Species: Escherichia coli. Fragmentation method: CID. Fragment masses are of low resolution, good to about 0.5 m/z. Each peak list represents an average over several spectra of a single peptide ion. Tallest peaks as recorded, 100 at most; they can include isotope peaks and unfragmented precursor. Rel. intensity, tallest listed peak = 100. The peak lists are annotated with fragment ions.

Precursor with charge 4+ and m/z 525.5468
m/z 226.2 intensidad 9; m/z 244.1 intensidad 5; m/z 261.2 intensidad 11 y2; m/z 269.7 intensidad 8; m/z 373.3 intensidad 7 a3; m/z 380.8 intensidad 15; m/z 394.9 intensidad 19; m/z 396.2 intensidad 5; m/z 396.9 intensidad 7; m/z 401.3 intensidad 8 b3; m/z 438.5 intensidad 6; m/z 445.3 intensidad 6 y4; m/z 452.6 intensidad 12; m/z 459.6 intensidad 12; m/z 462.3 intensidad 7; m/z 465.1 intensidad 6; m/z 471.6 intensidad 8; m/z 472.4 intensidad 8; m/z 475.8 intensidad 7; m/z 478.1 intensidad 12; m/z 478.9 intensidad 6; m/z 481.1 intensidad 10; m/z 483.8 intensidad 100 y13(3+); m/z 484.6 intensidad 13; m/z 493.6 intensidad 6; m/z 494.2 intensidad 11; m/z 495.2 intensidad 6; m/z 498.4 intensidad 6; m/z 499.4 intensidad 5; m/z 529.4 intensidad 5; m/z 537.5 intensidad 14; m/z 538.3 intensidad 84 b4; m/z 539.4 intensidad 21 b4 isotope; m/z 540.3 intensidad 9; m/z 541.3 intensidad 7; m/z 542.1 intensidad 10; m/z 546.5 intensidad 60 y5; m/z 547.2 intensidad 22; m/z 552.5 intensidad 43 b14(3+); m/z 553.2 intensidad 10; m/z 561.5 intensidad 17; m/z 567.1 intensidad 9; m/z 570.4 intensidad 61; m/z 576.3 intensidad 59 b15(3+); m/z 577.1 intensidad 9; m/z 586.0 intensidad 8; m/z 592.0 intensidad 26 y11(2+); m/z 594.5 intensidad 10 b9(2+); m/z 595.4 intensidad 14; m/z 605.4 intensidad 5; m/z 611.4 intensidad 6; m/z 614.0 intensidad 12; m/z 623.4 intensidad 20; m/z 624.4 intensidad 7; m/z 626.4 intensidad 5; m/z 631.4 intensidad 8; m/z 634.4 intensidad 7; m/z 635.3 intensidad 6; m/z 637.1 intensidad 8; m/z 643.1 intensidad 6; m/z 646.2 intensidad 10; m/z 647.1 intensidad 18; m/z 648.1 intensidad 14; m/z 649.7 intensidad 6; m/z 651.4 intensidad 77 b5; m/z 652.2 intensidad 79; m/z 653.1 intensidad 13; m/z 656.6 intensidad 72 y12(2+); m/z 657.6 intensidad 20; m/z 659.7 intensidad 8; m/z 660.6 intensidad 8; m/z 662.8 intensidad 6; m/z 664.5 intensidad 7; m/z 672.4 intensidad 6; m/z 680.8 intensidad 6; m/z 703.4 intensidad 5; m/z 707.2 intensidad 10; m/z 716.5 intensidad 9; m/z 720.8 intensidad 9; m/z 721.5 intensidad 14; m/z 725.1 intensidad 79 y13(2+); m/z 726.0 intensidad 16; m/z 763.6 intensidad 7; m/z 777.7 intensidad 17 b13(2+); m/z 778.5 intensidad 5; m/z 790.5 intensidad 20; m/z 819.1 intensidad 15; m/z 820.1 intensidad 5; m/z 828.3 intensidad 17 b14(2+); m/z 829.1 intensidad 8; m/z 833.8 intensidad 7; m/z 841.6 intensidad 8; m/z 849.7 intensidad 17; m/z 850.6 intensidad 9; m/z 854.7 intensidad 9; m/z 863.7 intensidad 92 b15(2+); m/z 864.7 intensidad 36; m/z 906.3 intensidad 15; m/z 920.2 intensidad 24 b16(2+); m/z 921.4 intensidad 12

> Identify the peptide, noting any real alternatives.
RLMHIHENRPGVLTALNK [confident, 99%]

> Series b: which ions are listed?
b3, b4, b5, b9, b13, b14, b15 and b16.

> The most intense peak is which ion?
At m/z 483.8 the ion is y13(3+), which denotes the last 13 residues (HENRPGVLTALNK), charge 3+.